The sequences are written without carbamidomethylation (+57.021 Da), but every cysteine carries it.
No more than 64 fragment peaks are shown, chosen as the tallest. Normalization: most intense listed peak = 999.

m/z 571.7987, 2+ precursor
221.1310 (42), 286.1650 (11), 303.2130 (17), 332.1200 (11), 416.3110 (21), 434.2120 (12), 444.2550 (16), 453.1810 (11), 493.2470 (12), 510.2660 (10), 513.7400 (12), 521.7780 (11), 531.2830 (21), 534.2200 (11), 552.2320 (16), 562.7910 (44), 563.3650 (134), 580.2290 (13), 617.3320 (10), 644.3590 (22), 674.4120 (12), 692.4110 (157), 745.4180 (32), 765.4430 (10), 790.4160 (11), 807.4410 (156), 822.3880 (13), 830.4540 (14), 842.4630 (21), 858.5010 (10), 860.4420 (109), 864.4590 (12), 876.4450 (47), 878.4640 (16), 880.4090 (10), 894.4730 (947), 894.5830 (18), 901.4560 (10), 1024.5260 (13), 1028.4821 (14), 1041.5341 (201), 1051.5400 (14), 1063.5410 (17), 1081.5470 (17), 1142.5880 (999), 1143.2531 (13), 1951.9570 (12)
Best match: TFSDEFLKR [99%]
PTMs: none; Chemical formula: C52H79N13O16; Error: +5.3 ppm; Intensity explained: 83%; Backbone bonds with an ion: 6 of 8; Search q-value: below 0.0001; Species: Phytophthora nicotianae; Observed mass: 1141.583 Da; Stretches of unproven order: F6-L7, K8-R9
Peak labels:
221.1310 42 a2
286.1650 11 ?
303.2130 17 y2
332.1200 11 ?
416.3110 21 ?
434.2120 12 ?
444.2550 16 ?
453.1810 11 ?
493.2470 12 ?
510.2660 10 ?
513.7400 12 ?
521.7780 11 ?
531.2830 21 ?
534.2200 11 ?
552.2320 16 a5
562.7910 44 precursor-H2O(2+)
563.3650 134 y4
580.2290 13 b5
617.3320 10 ?
644.3590 22 ?
674.4120 12 ?
692.4110 157 y5
745.4180 32 ?
765.4430 10 ?
790.4160 11 y6-NH3
807.4410 156 y6
822.3880 13 ?
830.4540 14 ?
842.4630 21 ?
858.5010 10 ?
860.4420 109 ?
864.4590 12 ?
876.4450 47 y7-H2O
878.4640 16 ?
880.4090 10 ?
894.4730 947 y7
894.5830 18 ?
901.4560 10 ?
1024.5260 13 y8-NH3
1028.4821 14 ?
1041.5341 201 y8
1051.5400 14 ?
1063.5410 17 ?
1081.5470 17 ?
1142.5880 999 precursor
1143.2531 13 ?
1951.9570 12 ?

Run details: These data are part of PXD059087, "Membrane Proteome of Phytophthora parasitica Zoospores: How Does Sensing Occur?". Species sampled: Phytophthora nicotianae. Recorded for this sample: material: zoospore flagella membrane fraction; time: zoospore stage; medium: V8 liquid medium, then 2% water agar for 7 days, zoospores released in water; extract: membrane-enriched (Mem-PER), SDS-PAGE gel band in-gel tryptic digest. The enzyme used for digestion was trypsin. The mass spectrometer was timsTOF Pro.